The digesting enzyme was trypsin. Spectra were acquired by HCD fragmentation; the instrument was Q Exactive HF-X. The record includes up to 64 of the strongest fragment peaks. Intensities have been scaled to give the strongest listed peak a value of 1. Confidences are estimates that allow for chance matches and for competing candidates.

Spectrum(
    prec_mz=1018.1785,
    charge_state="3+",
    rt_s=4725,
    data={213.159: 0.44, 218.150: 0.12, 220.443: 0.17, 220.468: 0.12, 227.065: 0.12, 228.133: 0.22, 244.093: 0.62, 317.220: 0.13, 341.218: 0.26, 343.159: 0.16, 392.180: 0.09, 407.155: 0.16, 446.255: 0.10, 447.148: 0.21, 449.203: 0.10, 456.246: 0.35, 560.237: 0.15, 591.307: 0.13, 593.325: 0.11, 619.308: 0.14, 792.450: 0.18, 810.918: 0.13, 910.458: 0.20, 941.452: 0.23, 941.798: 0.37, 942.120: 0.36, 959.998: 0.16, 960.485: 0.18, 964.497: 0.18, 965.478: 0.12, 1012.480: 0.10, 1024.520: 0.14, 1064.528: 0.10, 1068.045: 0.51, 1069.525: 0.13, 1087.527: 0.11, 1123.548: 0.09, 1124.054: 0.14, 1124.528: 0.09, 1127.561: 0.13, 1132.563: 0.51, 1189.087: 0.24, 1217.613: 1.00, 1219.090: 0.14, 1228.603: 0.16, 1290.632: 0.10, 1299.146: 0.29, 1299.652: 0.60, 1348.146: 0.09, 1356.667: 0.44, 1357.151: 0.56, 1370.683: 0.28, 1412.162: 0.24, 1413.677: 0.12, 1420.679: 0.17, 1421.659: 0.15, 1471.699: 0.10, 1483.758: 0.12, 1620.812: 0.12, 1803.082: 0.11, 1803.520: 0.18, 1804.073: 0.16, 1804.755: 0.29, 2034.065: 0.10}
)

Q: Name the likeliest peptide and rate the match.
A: LVQDYGLESEVAQHLAATYGDKAFEVAK
Match probability: 99%

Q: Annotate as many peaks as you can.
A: 213.159 [b2], 218.150 [y2], 228.133 [internal VQ], 244.093 [internal QD], 317.220 [y3], 341.218 [b3], 343.159 [internal VQD], 407.155 [internal QDY], 446.255 [y4], 449.203 [internal DYGL], 456.246 [b4], 591.307 [a5], 593.325 [y5], 619.308 [b5], 792.450 [y7], 810.918 [y15^2], 910.458 [y17^2], 959.998 [y18^2], 964.497 [y9], 1012.480 [precursor-NH3^3], 1024.520 [y19^2], 1064.528 [b20-H2O^2], 1068.045 [y20^2], 1123.548 [y21-H2O^2], 1124.054 [y21-NH3^2], 1127.561 [y10], 1132.563 [y21^2], 1189.087 [y22^2], 1217.613 [y23^2], 1228.603 [y11], 1290.632 [y24-NH3^2], 1299.146 [y24^2], 1299.652 [y12], 1348.146 [y25-NH3^2], 1356.667 [y25^2], 1370.683 [y13], 1412.162 [y26-NH3^2], 1420.679 [y26^2], 1483.758 [y14], 1620.812 [y15]

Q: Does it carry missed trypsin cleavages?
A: 1, namely after K22.